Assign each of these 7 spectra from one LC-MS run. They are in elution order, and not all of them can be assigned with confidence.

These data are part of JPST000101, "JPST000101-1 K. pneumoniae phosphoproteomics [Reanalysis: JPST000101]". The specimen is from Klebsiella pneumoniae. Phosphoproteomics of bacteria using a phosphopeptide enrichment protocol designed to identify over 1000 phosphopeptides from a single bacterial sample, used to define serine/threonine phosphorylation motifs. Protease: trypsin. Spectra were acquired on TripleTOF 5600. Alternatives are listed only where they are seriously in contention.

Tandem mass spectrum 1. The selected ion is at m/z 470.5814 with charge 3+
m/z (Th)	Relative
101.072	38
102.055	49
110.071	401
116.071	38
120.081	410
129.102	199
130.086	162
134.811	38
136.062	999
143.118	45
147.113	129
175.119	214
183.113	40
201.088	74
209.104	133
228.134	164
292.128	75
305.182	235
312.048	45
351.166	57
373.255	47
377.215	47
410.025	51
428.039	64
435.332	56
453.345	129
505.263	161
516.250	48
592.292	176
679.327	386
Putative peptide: VQLSGFVSSAESAK (prob. 90%)
What each peak is: 101.07 immonium Q | 102.06 immonium E | 120.08 immonium F | 129.10 y1-H2O | 130.09 y1-NH3 | 147.11 y1 | 201.09 int(AE) | 209.10 y4-NH3^2 | 228.13 b2 | 292.13 int(SGF) | 305.18 y3 | 505.26 y5 | 592.29 y6 | 679.33 y7

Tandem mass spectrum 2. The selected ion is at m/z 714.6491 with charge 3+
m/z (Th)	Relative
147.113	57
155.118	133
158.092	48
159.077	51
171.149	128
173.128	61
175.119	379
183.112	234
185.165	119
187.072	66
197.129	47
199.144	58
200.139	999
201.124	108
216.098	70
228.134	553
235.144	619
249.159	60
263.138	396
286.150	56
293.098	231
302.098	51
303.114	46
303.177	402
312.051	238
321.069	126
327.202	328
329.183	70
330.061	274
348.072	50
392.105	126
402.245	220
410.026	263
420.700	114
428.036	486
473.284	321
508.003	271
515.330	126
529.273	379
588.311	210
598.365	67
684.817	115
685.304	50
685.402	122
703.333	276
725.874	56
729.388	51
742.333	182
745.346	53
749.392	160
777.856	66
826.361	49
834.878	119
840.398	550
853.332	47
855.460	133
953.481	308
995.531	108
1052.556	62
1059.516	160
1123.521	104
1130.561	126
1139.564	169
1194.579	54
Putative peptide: VYLNADS(ph)C(cam)SVIHDDALNR (prob. 80%); VYLNADSC(cam)S(ph)VIHDDALNR (prob. 15%)
The doubt is over which residue is modified.
What each peak is, taking the likeliest candidate: 158.09 y1-NH3 | 175.12 y1 | 235.14 a2 | 263.14 b2 | 286.15 y5-NH3^2 | 302.10 int(DDA) | 402.25 y3 | 420.70 y7^2 | 473.28 y4 | 588.31 y5 | 684.82 y12-H3PO4^2 | 703.33 y6 | 742.33 y13-H3PO4^2 | 745.35 b7-H3PO4 | 777.86 y14-H3PO4^2 | 834.88 y15-H3PO4^2 | 840.40 y7 | 953.48 y8 | 1052.56 y9 | 1139.56 y10

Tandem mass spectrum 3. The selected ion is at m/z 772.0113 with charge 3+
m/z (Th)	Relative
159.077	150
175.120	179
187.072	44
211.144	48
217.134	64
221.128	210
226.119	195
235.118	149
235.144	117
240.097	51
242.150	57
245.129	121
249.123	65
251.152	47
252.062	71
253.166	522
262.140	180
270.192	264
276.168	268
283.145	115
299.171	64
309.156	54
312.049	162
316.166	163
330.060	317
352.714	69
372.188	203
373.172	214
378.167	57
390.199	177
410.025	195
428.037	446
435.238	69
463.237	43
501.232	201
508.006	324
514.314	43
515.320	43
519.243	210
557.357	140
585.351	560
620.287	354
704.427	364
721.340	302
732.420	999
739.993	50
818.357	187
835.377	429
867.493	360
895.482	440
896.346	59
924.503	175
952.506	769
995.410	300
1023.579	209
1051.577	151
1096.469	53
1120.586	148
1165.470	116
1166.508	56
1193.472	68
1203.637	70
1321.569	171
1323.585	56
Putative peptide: IRPFAFYGVS(ph)TC(cam)NTTEQDK (prob. 95%)
What each peak is: 175.12 b3-H2O^2 | 217.13 int(PF-CO) | 245.13 int(PF) | 253.17 b2-NH3 | 262.14 y2 | 270.19 b2 | 316.17 int(PFA) | 372.19 y3-H2O | 373.17 y3-NH3 | 390.20 y3 | 463.24 int(PFAF) | 501.23 y4-H2O | 514.31 b4 | 519.24 y4 | 557.36 a5 | 585.35 b5 | 620.29 y5 | 704.43 a6 | 721.34 y6 | 732.42 b6 | 818.36 y7-NH3 | 835.38 y7 | 867.49 a7 | 895.48 b7 | 924.50 a8 | 952.51 b8 | 995.41 y8 | 1023.58 a9 | 1051.58 b9 | 1096.47 y9 | 1120.59 b10-H3PO4 | 1165.47 y10-H3PO4 | 1321.57 y12-H3PO4

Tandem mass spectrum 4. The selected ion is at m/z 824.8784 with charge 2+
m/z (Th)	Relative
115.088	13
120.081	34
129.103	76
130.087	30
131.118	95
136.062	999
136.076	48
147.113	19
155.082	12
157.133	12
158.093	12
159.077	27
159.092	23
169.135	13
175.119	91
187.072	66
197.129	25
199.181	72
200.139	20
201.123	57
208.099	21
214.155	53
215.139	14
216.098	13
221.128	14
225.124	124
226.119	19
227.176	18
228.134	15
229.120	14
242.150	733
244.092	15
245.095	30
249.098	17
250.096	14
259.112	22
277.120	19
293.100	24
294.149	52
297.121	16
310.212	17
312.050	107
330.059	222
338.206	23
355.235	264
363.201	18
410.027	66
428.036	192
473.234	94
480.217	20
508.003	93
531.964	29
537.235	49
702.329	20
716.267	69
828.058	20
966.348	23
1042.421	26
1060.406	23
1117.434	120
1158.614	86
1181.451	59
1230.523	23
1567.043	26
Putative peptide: IQLIGGTWY(ph)GGEM(ox)K (prob. 95%); IQLIGGT(ph)WYGGEM(ox)K (prob. 5%)
The doubt is over which residue is modified.
What each peak is, taking the likeliest candidate: 129.10 y1-H2O | 130.09 y1-NH3 | 136.08 immonium Y | 147.11 y1 | 159.09 immonium W | 214.16 a2 | 216.10 int(GGT) | 225.12 b2-NH3 | 228.13 int(IGG) | 242.15 b2 | 244.09 int(GGE) | 277.12 y2-NH3 | 294.15 y2 | 338.21 b3-NH3 | 355.24 b3 | 473.23 y5-CH4SO | 480.22 y4 | 537.24 y5 | 716.27 y6-CH4SO | 966.35 y7 | 1117.43 y10-CH4SO | 1230.52 y11-CH4SO

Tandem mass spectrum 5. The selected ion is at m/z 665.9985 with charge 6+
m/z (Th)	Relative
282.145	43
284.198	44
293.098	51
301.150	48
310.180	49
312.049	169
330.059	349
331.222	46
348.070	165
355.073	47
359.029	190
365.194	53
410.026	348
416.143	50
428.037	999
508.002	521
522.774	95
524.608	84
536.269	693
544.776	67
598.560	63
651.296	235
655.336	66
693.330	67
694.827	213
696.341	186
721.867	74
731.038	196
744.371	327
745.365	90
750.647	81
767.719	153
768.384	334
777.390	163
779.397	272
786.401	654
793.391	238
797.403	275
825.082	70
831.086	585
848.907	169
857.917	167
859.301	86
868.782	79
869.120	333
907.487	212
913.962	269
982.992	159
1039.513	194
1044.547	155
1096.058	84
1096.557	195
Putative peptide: GENDSGSTEVQVALLTAQINHLQGHFAEHKKDHHSR (prob. 90%)
What each peak is: 284.20 int(VAL) | 301.15 int(TAQ) | 365.19 int(INH) | 416.14 b4 | 522.77 y8^2 | 536.27 y4 | 651.30 y5 | 655.34 y16^3 | 731.04 y18^3 | 779.40 y6 | 793.39 y13^2 | 797.40 y20^3 | 831.09 y21^3 | 848.91 y14-NH3^2 | 859.30 b9-H2O | 868.78 y22^3 | 907.49 y7 | 913.96 y15^2 | 1039.51 y17^2 | 1044.55 y8 | 1096.06 y18^2 | 1096.56 y18^2 13C

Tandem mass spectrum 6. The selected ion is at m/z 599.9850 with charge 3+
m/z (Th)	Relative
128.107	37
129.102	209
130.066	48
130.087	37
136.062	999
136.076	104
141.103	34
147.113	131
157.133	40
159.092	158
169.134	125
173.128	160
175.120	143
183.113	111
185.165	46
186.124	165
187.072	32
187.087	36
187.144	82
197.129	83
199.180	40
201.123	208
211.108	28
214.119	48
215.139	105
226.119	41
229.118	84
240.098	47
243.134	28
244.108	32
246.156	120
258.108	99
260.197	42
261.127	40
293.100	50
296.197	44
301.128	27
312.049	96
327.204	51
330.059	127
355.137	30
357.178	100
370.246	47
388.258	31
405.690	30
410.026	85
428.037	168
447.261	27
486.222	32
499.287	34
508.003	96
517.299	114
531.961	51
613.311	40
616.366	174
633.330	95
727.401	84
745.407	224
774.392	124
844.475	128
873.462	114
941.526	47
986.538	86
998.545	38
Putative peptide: VTIEGWNGPVEVEQIK (prob. 99%)
What each peak is: 129.10 y1-H2O | 130.09 y1-NH3 | 147.11 y1 | 159.09 immonium W | 173.13 a2 | 183.11 b2-H2O | 201.12 b2 | 260.20 y2 | 296.20 b3-H2O | 357.18 int(VEQ) | 370.25 y3-H2O | 388.26 y3 | 486.22 int(EVEQ) | 499.29 y4-H2O | 517.30 y4 | 616.37 y5 | 727.40 y6-H2O | 745.41 y6 | 844.48 y7 | 941.53 y8 | 998.55 y9
Another precursor seems to contribute: NVLVGLGWDAR/2 at m/z 600.33, with 175.12 y1 | 214.12 b2 | 246.16 y2 | 327.20 b3 | 774.39 y7 | 873.46 y8 | 986.54 y9

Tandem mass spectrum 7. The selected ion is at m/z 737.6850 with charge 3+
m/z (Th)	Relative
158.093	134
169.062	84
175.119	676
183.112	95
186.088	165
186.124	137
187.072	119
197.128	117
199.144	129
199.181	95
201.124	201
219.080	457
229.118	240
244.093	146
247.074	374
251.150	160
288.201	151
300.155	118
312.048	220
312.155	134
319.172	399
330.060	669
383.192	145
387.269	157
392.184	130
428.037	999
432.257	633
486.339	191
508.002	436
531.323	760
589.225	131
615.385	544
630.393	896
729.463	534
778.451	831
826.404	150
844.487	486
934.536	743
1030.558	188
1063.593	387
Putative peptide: DMVNELAS(ph)EINADVVVIGSR (prob. 90%)
What each peak is: 158.09 y1-NH3 | 175.12 y1 | 186.09 int(NA) | 187.07 int(AD) | 199.14 int(VV) | 219.08 a2 | 244.09 int(NE) | 247.07 b2 | 319.17 y3 | 432.26 y4 | 531.32 y5 | 589.23 b5 | 630.39 y6 | 729.46 y7 | 844.49 y8